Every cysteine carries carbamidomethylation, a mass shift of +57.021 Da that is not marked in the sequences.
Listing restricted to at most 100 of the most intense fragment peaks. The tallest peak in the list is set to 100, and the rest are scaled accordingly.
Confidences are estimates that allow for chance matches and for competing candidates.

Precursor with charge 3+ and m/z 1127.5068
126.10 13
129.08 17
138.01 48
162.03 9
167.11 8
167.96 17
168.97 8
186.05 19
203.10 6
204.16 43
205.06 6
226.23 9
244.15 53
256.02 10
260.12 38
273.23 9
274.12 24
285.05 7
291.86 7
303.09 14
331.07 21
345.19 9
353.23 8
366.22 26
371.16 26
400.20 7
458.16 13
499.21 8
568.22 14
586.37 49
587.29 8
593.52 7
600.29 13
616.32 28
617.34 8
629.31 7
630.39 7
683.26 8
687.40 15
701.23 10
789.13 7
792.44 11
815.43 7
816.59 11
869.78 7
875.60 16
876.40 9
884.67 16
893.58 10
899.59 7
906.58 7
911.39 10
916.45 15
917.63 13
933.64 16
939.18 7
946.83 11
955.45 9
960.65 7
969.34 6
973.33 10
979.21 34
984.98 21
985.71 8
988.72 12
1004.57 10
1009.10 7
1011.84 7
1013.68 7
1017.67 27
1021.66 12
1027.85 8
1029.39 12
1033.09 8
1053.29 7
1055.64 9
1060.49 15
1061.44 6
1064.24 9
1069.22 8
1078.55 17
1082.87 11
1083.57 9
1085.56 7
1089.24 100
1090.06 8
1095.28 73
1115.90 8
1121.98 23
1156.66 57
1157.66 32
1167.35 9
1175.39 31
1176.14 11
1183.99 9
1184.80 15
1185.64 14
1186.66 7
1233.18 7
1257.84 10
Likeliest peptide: SDGAPASDSKPGSSEAAPSS[Phospho]KETPAATEAPSSTPK
Probability: 0.50
Other candidates: SDGAPASDSKPGSSEAAPSSKET[Phospho]PAATEAPSSTPK - 0.30; SDGAPASDSKPGSSEAAPS[Phospho]SKETPAATEAPSSTPK - 0.15
Too few site-determining ions to place the modification firmly.
Species: Homo sapiens; Observed mass: 3379.499 Da
Identified fragments, assuming the first:
203.10: b2
226.23: y2-H2O
244.15: y2
260.12: b3
331.07: b4
345.19: y3
400.20: a5
499.21: b6
586.37: b7
587.29: b7 iso1
616.32: y6
617.34: y6 iso1
629.31: y13++
683.26: b8-H2O
687.40: y7
701.23: b8
916.45: b10
933.64: y18++
1004.57: y20++
1064.24: b23-H3PO4++
1069.22: y21++
1095.28: prec-H3PO4+++
1156.66: y12
1157.66: y12 iso1
1184.80: y24++
1233.18: y25++

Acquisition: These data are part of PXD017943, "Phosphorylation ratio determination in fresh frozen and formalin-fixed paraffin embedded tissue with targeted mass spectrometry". Species: Homo sapiens. Sample details: material: fresh frozen brain tissue; clinical group: normal brain. Mass spectrometer: Orbitrap Fusion Lumos. Fragment m/z values are accurate only to about 0.5.